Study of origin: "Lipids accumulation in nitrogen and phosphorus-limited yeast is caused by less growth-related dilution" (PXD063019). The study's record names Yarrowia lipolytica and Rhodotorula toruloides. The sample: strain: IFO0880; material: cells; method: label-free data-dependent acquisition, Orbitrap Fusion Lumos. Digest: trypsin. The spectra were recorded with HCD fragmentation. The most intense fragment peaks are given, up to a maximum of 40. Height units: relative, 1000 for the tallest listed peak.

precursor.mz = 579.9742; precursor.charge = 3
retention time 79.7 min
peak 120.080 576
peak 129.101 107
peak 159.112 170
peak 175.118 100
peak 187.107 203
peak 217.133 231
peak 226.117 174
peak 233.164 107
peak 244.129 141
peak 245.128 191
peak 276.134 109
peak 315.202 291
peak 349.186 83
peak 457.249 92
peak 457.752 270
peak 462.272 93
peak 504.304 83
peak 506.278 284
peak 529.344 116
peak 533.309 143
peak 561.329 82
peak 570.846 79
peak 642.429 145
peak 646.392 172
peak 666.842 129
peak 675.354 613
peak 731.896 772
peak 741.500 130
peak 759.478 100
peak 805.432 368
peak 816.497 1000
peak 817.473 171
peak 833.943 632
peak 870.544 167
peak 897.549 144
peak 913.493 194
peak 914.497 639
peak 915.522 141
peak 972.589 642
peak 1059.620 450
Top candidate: AGFLC[Nethylmaleimide]NHEVLQILR
Estimated confidence: 0.99
Modified residues: N-ethylmaleimide on C5; Formula: C78H124N22O21S; Monoisotopic mass: 1736.9032 Da; Mass error: -1.4 ppm; Explained intensity: 39%; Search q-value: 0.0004
Annotated peaks: 120.080 immonium F | 175.118 y1 | 276.134 b3 | 504.304 y8++ | 529.344 y4 | 561.329 y9++ | 642.429 y5 | 666.842 y10-NH3++ | 675.354 y10++ | 731.896 y11++ | 741.500 y6 | 805.432 y12++ | 833.943 y13++ | 870.544 y7